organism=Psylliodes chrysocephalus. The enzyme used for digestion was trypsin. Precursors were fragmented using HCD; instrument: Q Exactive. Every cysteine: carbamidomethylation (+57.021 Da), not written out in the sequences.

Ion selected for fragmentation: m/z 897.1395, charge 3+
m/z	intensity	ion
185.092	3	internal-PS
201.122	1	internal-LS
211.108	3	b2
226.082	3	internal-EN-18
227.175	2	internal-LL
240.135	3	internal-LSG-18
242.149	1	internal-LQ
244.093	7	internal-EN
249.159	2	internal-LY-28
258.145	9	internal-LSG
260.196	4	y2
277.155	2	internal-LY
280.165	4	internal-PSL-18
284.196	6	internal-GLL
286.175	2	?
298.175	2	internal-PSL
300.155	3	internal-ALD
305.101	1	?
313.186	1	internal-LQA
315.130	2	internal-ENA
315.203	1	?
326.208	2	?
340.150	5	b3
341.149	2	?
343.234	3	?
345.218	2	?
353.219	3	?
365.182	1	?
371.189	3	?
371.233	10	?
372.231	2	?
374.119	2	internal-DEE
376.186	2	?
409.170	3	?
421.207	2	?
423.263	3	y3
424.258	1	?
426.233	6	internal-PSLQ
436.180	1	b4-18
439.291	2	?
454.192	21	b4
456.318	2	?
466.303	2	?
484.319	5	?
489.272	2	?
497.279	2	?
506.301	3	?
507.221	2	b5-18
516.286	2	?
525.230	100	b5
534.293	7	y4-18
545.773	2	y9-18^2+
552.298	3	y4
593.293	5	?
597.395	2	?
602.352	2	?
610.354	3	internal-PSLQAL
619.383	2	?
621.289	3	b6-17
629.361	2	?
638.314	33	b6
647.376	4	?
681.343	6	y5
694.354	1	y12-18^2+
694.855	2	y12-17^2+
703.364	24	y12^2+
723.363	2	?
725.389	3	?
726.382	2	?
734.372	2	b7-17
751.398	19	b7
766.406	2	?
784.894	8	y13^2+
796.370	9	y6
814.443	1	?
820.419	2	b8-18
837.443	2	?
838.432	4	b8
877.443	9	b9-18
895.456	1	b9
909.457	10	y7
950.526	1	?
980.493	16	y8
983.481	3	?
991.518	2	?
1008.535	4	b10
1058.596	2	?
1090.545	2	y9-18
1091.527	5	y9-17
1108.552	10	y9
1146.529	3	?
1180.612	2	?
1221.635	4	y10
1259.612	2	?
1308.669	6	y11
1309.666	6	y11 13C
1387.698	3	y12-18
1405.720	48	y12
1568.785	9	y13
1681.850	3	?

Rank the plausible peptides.
(pyro)-QVENALLSGLLYPSLQALDEEYLK, almost certain

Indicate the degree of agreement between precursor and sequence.
The deviation from the calculated m/z of 897.1372 is +2.5 ppm.

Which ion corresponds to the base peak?
The signal at m/z 525.230 corresponds to b5, namely the first 5 residues (QVENA), charge 1+.